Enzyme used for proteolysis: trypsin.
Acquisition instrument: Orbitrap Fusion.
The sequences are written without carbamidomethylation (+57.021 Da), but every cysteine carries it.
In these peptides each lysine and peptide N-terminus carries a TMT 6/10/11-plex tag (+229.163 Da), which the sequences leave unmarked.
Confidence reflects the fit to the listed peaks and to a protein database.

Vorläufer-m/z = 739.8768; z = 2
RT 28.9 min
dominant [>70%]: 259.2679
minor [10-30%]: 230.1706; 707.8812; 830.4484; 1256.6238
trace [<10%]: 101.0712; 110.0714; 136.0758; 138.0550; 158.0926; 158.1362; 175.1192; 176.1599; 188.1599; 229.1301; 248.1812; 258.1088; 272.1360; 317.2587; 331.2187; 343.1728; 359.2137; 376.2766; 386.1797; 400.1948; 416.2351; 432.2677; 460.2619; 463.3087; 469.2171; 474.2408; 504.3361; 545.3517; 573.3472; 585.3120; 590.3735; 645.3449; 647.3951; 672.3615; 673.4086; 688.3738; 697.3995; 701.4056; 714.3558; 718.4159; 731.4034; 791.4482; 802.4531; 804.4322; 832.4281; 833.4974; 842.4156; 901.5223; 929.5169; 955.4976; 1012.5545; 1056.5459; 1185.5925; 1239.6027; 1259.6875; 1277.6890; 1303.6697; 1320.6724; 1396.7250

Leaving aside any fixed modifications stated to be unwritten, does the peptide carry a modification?
Yes, the peptide bears oxidation on M7.

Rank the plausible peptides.
ETIQEVM[+15.9949]NNR (confidence 0.99)

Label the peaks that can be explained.
mz,ion
175.1192,y1
359.2137,b1
460.2619,b2
573.3472,b3
701.4056,b4
830.4484,b5
929.5169,b6
158.0926,y1-NH3
272.1360,y2-NH3
386.1797,y3-NH3
585.3120,y5-CH4SO
714.3558,y6-CH4SO
842.4156,y7-CH4SO
955.4976,y8-CH4SO
1056.5459,y9-CH4SO
1012.5545,b7-CH4SO
331.2187,a1
432.2677,a2
545.3517,a3
673.4086,a4
802.4531,a5
901.5223,a6
707.8812,prec-CH4SO^2
101.0712,Imm-Q
230.1706,whole tag

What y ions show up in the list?
y1.

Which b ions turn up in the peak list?
b1, b2, b3, b4, b5 and b6.